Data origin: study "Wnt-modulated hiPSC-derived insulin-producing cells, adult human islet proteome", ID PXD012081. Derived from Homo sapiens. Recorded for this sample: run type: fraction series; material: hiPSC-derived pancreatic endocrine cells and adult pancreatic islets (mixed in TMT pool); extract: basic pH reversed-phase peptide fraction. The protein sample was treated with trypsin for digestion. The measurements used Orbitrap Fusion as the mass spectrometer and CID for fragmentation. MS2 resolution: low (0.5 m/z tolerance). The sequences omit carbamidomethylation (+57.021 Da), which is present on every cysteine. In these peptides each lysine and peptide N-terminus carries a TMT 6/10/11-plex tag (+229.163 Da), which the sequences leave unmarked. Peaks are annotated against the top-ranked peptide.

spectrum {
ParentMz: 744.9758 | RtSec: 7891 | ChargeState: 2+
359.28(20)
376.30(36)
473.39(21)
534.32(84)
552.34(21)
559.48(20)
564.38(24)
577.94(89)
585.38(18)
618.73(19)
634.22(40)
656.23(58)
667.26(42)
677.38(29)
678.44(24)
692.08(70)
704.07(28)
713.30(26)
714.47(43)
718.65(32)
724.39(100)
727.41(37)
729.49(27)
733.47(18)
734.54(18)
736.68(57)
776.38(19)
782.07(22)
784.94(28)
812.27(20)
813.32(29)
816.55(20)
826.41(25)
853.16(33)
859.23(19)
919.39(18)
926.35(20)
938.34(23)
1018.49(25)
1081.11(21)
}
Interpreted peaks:
359.28 → b1+
376.30 → y1+
564.38 → y3+
585.38 → b3+
677.38 → y4+
713.30 → b4+
776.38 → y5+
ID: EILQVITSK (90%)
Molecular formula: C62[13C]8H123N13[15N]2O19 | Calculated mass: 1487.9329 Da | Intensity explained: 13% | Bonds covered: 6 of 8 | Neutral mass: 1487.937 Da